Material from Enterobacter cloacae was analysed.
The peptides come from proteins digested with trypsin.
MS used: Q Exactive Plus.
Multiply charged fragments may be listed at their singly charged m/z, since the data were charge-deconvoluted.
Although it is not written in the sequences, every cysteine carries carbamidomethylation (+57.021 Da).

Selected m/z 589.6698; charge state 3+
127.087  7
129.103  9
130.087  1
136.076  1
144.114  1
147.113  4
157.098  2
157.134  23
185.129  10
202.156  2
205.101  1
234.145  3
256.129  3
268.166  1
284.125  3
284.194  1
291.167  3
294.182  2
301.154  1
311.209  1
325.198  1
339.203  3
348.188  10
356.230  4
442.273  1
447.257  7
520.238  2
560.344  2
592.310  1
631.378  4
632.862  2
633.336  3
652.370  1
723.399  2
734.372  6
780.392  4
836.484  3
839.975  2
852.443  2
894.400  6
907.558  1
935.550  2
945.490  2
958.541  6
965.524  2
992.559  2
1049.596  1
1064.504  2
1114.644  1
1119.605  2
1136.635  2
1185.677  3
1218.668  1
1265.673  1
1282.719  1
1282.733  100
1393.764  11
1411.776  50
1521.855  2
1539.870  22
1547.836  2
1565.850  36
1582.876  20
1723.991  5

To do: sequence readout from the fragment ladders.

The precursor ion (m/z 589.6698, charge 3+) has a neutral mass of 1765.988 Da.

y ions in order from the C-terminus, measured from water plus a proton (19.018):
y1 147.113: +128.095 = K
y2 234.145: +87.032 = S
y3 291.167: +57.022 = G
y4 348.188: +57.021 = G
y5 447.257: +99.069 = V
y6 560.344: +113.087 = L/I
y7 631.378: +71.034 = A
y ion 958.541: +327.163 = unidentified residues
y ion 1114.644: +156.103 = R
y ion 1185.677: +71.033 = A
y ion 1282.733: +97.056 = P
y ion 1411.776: +129.043 = E
y ion 1582.876: +171.100 = K(+43.01)
Interval from the last y ion to the full peptide (MH+): 184.12 = a gap that fits A + L/I (order open)

Beginning at a proton (1.007), read the b ions from the N-terminus:
b2 185.129: +184.122 = a gap that fits A + L/I (order open)
b3 356.230: +171.101 = K(+43.01)
b ion 1136.635: +780.405 = unidentified residues

These steps get as far as [gap 184.122]K(carb)EPAR[gap 327.163]ALVGGSK, leaving the gaps open. L = Leu or Ile.

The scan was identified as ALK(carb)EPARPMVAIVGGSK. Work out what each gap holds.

AL weighs 184.121, for the gap of 184.122.
PMV weighs 327.162, for the gap of 327.163.
Total: 1765.987 Da calculated, 1765.988 Da from the precursor.

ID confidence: fairly high
Assignments: 1282.733 = y_13; 1411.776 = y_14; 1565.850 = y_15-NH3; 157.134 = a_2; 1582.876 = y_15; 1393.764 = y_14-H2O; 185.129 = b_2; 348.188 = y_4; 129.103 = y_1-H2O; 447.257 = y_5; 958.541 = y_10; 356.230 = b_3; 147.113 = y_1; 631.378 = y_7; 291.167 = y_3; 234.145 = y_2; 339.203 = b_3-NH3; 1185.677 = y_12; 560.344 = y_6; 632.862 = y_13-H2O++; 1119.605 = b_10-NH3; 1136.635 = b_10; 839.975 = y_16-NH3++; 157.098 = internal VG; 301.154 = internal K(carb)E; 1114.644 = y_11; 284.194 = internal VAI; 325.198 = internal PAR; 130.087 = y_1-NH3; 652.370 = b_12-NH3++